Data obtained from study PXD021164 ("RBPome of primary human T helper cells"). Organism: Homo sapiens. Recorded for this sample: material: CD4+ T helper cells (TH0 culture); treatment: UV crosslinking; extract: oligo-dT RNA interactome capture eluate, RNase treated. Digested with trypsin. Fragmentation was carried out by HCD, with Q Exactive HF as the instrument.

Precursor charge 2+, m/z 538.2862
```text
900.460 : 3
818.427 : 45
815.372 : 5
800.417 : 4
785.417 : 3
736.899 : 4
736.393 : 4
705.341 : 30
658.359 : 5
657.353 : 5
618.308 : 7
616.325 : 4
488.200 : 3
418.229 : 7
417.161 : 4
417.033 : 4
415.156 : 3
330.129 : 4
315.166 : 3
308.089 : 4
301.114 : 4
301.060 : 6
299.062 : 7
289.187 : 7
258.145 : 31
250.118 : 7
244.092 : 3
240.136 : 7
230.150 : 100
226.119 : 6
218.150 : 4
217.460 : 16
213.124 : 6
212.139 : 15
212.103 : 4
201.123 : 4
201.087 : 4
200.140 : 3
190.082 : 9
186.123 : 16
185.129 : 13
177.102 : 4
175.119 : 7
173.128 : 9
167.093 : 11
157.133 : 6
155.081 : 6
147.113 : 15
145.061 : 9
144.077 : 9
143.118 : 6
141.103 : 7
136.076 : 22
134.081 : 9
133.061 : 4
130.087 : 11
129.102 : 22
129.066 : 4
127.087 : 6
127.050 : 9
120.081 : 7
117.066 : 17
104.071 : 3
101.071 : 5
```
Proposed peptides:
1) (+57.02)-SLLSAEEAAK - 0.75
Peak identities: a1+ = 117.066, y1-H2O+ = 129.102, y1-NH3+ = 130.087, b1+ = 145.061, y1+ = 147.113, y2-H2O+ = 200.140, internal AE = 201.087, y2-NH3+ = 201.123, y2+ = 218.150, a2+ = 230.150, b2-H2O+ = 240.136, b2+ = 258.145, y3+ = 289.187, internal AEE = 330.129, internal SAEE = 417.161, y4+ = 418.229, y6+ = 618.308, y7+ = 705.341, y8-H2O+ = 800.417, y8+ = 818.427